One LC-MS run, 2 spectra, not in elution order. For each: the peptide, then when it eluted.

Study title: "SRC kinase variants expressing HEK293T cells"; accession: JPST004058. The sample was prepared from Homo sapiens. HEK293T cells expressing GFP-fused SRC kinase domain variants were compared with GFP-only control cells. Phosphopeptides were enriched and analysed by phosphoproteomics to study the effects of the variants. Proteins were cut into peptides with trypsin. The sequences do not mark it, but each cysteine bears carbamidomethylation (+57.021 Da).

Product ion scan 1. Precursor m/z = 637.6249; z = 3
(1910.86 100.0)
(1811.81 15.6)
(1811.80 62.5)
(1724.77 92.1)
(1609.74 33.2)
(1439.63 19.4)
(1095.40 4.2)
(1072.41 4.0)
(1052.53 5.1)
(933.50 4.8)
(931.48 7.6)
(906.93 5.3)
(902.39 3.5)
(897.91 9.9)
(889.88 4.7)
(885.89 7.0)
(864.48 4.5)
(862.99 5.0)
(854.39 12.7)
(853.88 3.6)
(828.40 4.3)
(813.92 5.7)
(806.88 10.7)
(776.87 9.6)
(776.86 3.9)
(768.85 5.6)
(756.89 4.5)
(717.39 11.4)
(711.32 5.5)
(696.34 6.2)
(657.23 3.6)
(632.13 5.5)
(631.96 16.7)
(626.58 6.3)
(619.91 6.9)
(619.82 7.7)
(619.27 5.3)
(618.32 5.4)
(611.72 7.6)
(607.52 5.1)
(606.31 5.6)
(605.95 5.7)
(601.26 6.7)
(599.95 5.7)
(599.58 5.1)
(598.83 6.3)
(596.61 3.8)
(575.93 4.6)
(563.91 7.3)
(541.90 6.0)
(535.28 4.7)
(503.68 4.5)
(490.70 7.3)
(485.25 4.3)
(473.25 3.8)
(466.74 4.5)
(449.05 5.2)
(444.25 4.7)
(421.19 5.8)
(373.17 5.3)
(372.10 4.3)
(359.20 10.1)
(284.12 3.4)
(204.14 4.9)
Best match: VSDGIY[Phospho]QHVDVREEGK (confidence 99%)
Marked peaks:
204.14 y2
284.12 b3-H2O
359.20 y6++
372.10 int(Y[Phospho]Q)
373.17 int(SDGI)
490.70 b8++
618.32 y5
631.96 precursor-NH3+++
711.32 y11-H2O++
717.39 y6
776.86 y12++
853.88 y14-H2O++
854.39 b14++
931.48 y8
1439.63 y11
1609.74 y13
1724.77 y14
1811.80 y15
1910.86 precursor
Recorded at 21.5 min

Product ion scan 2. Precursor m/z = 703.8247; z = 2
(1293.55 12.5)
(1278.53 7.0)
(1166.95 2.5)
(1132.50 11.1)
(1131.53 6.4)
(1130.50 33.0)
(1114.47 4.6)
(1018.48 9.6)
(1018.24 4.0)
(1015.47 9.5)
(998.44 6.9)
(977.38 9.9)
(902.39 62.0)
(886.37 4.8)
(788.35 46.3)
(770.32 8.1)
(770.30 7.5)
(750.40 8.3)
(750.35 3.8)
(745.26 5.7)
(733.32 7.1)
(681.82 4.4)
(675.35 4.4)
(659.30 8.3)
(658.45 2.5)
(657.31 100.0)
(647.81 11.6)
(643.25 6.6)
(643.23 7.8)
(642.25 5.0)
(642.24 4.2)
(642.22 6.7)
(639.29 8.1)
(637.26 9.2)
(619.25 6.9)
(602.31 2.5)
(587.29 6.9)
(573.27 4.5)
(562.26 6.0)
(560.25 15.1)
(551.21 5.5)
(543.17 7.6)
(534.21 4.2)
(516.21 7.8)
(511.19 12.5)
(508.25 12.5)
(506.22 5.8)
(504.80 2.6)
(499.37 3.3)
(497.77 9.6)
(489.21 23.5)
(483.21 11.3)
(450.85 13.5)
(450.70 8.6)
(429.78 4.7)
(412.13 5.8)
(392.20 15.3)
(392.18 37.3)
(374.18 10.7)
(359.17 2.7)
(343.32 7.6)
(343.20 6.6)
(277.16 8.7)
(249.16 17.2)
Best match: LYDLNMPAY[Phospho]VK (confidence 99%)
Marked peaks:
249.16 a2
277.16 b2
374.18 b3-H2O
392.18 b3
489.21 y3
506.22 int(YDLN)
543.17 int(MPAY[Phospho])
560.25 y4
657.31 y5
733.32 b6-NH3
750.35 b6
788.35 y6
902.39 y7
998.44 y8-NH3
1015.47 y8
1130.50 y9
1293.55 y10
Recorded at 39.7 min